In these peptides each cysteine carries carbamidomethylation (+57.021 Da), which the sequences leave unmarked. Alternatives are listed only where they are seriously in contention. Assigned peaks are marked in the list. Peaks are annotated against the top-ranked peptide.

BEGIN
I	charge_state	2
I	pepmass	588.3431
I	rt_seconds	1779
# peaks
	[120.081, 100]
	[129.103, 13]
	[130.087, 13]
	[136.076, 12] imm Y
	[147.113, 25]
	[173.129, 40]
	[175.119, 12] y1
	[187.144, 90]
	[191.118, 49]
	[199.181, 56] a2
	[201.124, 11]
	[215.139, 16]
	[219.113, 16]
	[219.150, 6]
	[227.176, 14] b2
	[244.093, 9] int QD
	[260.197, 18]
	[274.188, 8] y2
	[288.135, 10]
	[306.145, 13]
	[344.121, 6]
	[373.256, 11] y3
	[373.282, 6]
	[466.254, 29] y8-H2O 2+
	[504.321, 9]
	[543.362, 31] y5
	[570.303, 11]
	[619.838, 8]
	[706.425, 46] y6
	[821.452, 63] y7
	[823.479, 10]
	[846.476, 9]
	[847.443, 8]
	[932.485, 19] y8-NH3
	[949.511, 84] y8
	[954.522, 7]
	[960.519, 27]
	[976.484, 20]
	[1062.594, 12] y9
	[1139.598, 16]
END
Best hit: LLQDYGLVVR - 99%
Molecular formula: C54H90N14O15
Error: +0.5 ppm
Bond coverage: 8 of 9
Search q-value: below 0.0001
From protein: Exonuclease 3'-5' domain-containing protein 2 (EXD2, Q9NVH0)
Taxon: Homo sapiens
Observed mass: 1174.672 Da
Residues the ladder does not order: G6-L7
Probably mixed in: TLNNDIMLIK, charge 2, m/z 587.83; its peaks: y1 (147.113), b2 (215.139), y2 (260.197), y3 (373.282), y4 (504.321), y7 (846.476), y8 (960.519)

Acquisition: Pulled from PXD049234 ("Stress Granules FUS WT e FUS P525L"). The sample was prepared from Homo sapiens. Sample details: material: stress granule immunoprecipitate; genotype: FUS P525L; treatment: anti-GFP pull-down (GFP-G3BP1); stress: sodium arsenite 0.5 mM. For digestion, trypsin was used. The fragmentation method was HCD, and the measurements were made on Orbitrap Exploris 480.